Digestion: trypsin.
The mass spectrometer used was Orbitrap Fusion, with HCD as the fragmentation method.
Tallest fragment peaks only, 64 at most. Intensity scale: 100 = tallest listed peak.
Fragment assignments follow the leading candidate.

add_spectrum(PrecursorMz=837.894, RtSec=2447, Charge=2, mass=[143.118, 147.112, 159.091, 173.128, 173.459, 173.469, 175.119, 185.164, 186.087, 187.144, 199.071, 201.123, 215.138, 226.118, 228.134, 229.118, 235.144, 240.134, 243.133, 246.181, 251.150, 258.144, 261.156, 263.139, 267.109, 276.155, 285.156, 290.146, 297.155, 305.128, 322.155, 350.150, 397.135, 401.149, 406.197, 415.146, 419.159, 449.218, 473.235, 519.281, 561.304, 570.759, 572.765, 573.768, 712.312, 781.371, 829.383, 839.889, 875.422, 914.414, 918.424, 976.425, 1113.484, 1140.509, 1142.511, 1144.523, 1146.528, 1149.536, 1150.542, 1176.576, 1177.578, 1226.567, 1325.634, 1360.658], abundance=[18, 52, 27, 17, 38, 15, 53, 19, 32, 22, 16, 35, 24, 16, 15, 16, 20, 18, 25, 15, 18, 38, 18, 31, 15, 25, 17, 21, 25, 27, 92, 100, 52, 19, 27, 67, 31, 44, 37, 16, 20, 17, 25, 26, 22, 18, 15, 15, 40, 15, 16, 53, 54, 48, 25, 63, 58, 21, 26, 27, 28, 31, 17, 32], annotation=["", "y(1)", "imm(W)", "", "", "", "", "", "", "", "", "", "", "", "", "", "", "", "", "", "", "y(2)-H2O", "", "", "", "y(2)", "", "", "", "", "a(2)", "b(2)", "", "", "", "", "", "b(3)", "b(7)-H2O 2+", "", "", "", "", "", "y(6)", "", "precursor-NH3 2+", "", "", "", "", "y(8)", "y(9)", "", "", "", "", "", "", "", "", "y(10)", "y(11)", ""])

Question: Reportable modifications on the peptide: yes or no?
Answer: None.

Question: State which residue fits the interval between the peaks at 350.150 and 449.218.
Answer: Peak-to-peak difference 99.068; matches valine (V), residue mass 99.068.

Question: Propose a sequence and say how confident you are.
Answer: WYVLHTYSGYEEK 99%

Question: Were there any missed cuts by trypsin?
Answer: No missed sites.

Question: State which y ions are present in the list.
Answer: y1, y2, y6, y8, y9, y10 and y11.

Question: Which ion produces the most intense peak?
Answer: That's b(2) at m/z 350.150, in other words the first 2 residues (WY), charge 1+.

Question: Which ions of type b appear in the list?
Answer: b2 and b3.